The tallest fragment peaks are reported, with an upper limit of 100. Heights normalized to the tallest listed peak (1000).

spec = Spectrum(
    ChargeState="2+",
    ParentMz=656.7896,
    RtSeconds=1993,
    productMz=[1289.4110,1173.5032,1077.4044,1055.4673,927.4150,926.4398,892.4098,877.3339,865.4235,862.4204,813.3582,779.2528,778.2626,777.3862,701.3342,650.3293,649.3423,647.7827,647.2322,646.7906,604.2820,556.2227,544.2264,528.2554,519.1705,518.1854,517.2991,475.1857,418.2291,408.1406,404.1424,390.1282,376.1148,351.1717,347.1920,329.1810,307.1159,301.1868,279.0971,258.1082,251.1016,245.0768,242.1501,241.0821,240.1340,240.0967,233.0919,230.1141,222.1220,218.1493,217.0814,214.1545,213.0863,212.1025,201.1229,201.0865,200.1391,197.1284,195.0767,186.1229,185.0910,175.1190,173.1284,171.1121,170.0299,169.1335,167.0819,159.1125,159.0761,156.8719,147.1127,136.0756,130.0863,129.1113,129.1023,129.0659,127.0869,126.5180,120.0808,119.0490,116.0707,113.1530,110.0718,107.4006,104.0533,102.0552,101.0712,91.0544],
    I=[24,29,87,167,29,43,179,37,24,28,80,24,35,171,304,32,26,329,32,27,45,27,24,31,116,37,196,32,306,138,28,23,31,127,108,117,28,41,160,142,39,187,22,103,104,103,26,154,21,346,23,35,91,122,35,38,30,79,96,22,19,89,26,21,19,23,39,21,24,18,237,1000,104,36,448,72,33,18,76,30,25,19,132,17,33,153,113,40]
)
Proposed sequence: QEYDEMVAEAK
Match confidence: almost certain, 99%
Elemental formula: C55H85N13O22S | Theoretical neutral mass: 1311.5653 Da | Precursor error: -0.5 ppm | Source protein: TBC1 domain family member 12 (TBC1D12, O60347) | Residues: 419-429 | Precursor neutral mass: 1311.565 Da
Labelled peaks: 101.0712 a(1); 102.0552 imm(E); 104.0533 imm(M); 129.1023 y(1)-H2O; 130.0863 y(1)-NH3; 136.0756 imm(Y); 147.1127 y(1); 171.1121 internal-VA; 200.1391 y(2)-H2O; 201.0865 internal-AE; 201.1229 y(2)-NH3; 217.0814 internal-DE-CO; 218.1493 y(2); 230.1141 a(2); 240.0967 b(2)-H2O; 241.0821 b(2)-NH3; 245.0768 internal-DE; 251.1016 internal-YD-CO; 258.1082 b(2); 279.0971 internal-YD; 329.1810 y(3)-H2O; 347.1920 y(3); 376.1148 internal-DEM; 390.1282 internal-EYD-H2O; 404.1424 b(3)-NH3; 408.1406 internal-EYD; 418.2291 y(4); 475.1857 internal-DEMV; 517.2991 y(5); 518.1854 b(4)-H2O; 519.1705 b(4)-NH3; 647.2322 b(5)-H2O; 647.7827 p-H2O²⁺; 777.3862 y(7); 778.2626 b(6)-H2O; 779.2528 b(6)-NH3; 877.3339 b(7)-H2O; 892.4098 y(8); 1055.4673 y(9)

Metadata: Sample origin: Homo sapiens. Sample details: strain: LoVo. Protein cleavage by trypsin. Precursor fragmentation: HCD.